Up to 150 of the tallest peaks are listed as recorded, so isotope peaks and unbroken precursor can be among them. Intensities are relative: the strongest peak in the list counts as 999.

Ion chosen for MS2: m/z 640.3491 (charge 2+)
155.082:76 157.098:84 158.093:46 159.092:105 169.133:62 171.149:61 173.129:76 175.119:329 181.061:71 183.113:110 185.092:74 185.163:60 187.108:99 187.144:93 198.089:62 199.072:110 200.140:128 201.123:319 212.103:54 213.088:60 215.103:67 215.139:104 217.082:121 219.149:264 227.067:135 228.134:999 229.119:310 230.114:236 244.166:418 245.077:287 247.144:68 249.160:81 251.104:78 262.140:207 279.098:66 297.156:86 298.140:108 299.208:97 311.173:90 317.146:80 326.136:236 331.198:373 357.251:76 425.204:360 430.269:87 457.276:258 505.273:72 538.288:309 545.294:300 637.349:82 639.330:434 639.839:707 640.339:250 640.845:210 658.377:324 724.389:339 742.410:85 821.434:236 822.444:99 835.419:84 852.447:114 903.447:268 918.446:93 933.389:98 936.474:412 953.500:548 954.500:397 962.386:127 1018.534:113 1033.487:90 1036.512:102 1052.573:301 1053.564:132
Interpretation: AGVVTQSVLYDK (0.99)
Share of listed intensity explained: 32%
Backbone bonds with an ion: 7 of 11
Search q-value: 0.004
Measured neutral mass: 1278.684 Da
Peptide ends: one end was not made by the enzyme
Order not fixed by the main ion series: A1-V3, S7-V8, D11-K12
Peak annotations: b3 at 228.134, y8 at 953.500, y8-NH3 at 936.474, y8 iso1 at 954.500, y3 at 425.204, y6 at 724.389, y4 at 538.288, y9 at 1052.573, y2 at 262.140, a3 at 200.140, y7 at 852.447, b8 at 742.410, y7-NH3 at 835.419, internal-TQS at 317.146

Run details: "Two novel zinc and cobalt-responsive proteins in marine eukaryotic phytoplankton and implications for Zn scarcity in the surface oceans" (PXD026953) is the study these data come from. The sample: organism: Thalassiosira pseudonana; strain: CCMP1335; material: whole cells; treatment: cobalt added (no zinc); time: log phase; medium: EDTA-buffered trace metal seawater medium. The digest was prepared with trypsin. Mass spectrometer: Q Exactive.